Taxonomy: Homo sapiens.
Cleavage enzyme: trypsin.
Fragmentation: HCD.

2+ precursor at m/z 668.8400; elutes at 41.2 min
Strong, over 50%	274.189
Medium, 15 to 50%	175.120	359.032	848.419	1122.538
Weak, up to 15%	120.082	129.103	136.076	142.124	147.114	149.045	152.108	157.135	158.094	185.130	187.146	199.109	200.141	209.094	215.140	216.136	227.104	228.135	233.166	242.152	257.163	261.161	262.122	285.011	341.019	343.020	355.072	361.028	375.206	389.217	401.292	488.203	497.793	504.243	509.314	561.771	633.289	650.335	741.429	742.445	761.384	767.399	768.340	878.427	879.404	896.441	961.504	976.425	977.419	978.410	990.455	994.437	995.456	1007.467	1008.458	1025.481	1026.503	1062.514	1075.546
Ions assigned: 175.120 [y1]; 274.189 [y2]; 389.217 [y3]; 504.243 [y4]; 633.289 [y5]; 761.384 [y6]; 848.419 [y7]; 961.504 [y8]; 1075.546 [y9]; 261.161 [b2]; 375.206 [b3]; 1062.514 [b9]; 158.094 [y1-NH3]; 257.163 [y2-NH3]; 233.166 [a2]; 200.141 [int(NL-CO)]; 216.136 [int(SK)]; 228.135 [int(NL)]; 262.122 [int(FN)]; 488.203 [int(KEDD)]; 120.082 [imm. F]
ID: LFNLSKEDDVR selected as M+1 (0.90)
Share of listed intensity explained: 51%; Protein's organism: Homo sapiens; Order not shown by the fragments: L1-F2